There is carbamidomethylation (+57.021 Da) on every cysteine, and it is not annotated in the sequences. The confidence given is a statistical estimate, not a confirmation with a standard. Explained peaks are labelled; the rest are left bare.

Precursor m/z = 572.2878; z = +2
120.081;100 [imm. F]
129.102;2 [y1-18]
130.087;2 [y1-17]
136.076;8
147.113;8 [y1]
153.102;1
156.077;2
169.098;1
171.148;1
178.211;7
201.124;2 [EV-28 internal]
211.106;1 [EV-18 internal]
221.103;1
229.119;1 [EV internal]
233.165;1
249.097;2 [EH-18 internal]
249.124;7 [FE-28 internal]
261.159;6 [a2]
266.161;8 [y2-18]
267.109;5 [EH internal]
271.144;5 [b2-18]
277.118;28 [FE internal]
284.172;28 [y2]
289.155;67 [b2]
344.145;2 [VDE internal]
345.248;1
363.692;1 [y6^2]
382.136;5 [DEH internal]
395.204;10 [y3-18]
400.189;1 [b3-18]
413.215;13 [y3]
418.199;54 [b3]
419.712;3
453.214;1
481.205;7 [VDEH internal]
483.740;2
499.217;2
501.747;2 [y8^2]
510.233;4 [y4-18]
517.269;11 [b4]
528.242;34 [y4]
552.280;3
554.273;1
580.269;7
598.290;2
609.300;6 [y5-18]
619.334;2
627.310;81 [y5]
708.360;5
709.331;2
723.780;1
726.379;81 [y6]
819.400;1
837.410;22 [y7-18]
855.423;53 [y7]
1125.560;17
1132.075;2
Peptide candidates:
1) [+27.9949]-LFEVVDEHK (prob. 0.90)
Mods: formylation on the N-terminus
Calculated mass: 1142.5608 Da
Precursor mass error: +0.2 ppm
Share of listed intensity explained: 90%
Bond coverage: 8 of 8
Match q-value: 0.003
Precursor neutral mass: 1142.561 Da
Residues whose order the peaks leave open: none

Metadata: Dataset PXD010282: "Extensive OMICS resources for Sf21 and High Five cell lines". Species listed for the study: Spodoptera frugiperda and Trichoplusia ni. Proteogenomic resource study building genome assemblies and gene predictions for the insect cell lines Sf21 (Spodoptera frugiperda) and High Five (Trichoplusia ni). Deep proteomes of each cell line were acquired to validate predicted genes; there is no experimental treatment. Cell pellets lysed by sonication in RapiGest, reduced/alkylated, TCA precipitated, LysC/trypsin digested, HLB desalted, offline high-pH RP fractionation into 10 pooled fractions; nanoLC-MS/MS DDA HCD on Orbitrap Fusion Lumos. The digest was prepared with trypsin. Processing: isotope clusters collapsed and converted to charge 1; other peaks left as measured.